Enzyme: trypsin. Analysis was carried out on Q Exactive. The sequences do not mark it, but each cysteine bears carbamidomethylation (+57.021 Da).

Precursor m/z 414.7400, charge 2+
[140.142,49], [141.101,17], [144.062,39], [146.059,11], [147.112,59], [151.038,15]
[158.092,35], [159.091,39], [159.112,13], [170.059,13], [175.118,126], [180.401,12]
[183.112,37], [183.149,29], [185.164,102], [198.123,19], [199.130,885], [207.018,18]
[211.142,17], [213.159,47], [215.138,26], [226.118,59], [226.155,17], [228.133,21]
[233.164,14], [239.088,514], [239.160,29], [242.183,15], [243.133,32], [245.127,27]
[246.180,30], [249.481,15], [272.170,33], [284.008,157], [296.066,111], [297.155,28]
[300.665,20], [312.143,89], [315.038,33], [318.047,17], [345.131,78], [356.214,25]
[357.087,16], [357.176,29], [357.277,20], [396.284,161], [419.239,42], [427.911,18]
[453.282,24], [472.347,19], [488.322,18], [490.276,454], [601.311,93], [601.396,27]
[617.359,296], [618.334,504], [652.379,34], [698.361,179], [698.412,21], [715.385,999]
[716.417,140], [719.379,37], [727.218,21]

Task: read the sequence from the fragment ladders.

The precursor appears at m/z 414.7400 with charge 2+; its neutral mass is 827.465 Da.

The y series goes from the C-terminus, and its starting value is water plus a proton (19.018):
y2 272.170: +253.152 = perhaps P + R (order unknown)
y3 419.239: +147.069 = F
y4 490.276: +71.037 = A
y5 618.334: +128.058 = Q
y6 715.385: +97.051 = P
Last y -> MH+ (whole peptide): 113.09 = L/I

Result: LPQAF[253.152 Da], incomplete where a mass is shown. L stands for leucine or isoleucine, which have the same mass.

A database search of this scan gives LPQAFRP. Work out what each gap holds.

253.152 = RP (calculated 253.154)
Total: 827.465 Da calculated, 827.465 Da from the precursor.

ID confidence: confident, 98%
Annotation: 715.385 = y6 | 618.334 = y5 | 490.276 = y4 | 698.361 = y6-NH3 | 601.311 = y5-NH3 | 419.239 = y3 | 272.170 = y2 | 183.149 = a2 | 297.155 = internal PQA | 211.142 = b2